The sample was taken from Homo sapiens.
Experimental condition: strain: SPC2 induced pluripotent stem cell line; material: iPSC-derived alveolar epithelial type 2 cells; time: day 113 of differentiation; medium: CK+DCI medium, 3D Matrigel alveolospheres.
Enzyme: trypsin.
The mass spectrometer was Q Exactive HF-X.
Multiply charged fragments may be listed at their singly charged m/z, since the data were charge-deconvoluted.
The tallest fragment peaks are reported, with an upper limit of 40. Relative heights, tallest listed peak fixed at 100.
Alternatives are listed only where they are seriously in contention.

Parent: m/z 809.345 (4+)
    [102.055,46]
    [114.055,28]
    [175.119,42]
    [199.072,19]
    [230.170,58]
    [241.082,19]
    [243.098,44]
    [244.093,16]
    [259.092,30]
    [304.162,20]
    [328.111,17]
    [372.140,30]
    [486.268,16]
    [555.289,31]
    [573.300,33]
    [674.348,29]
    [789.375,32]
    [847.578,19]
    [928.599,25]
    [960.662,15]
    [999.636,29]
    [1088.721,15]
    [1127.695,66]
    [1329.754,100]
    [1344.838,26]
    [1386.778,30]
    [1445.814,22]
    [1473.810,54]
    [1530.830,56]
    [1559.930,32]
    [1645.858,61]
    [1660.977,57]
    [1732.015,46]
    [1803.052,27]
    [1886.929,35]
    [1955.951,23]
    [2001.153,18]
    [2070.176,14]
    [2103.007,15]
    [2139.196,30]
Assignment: [TMT6plex]-NINK[TMT6plex]AQSN[Deamidated]GS[Phospho]GNGSDSEM[Oxidation]DT[Phospho]SSLER selected as M+1
Assignment confidence: possible
Other possibilities: [TMT6plex]-NINK[TMT6plex]AQSNGSGNGSDS[Phospho]EM[Oxidation]DTSS[Phospho]LER selected as M+2 (unlikely); [TMT6plex]-NINK[TMT6plex]AQSNGSGNGS[Phospho]DSEM[Oxidation]DTSS[Phospho]LER selected as M+2 (unlikely); [TMT6plex]-NINK[TMT6plex]AQSNGS[Phospho]GNGSDSEM[Oxidation]DTSS[Phospho]LER selected as M+2 (unlikely)
Observed mass: 3233.351 Da (M+1 peak)
Annotation, taking the likeliest candidate:
mz,ion
1329.754,b8
1127.695,b6
230.170,intact tag
102.055,imm E
175.119,y1
573.300,y5-H2O
789.375,y7-H3PO4
1386.778,b9
674.348,y6-H3PO4
999.636,b5
928.599,b4
304.162,y2
486.268,y4-H2O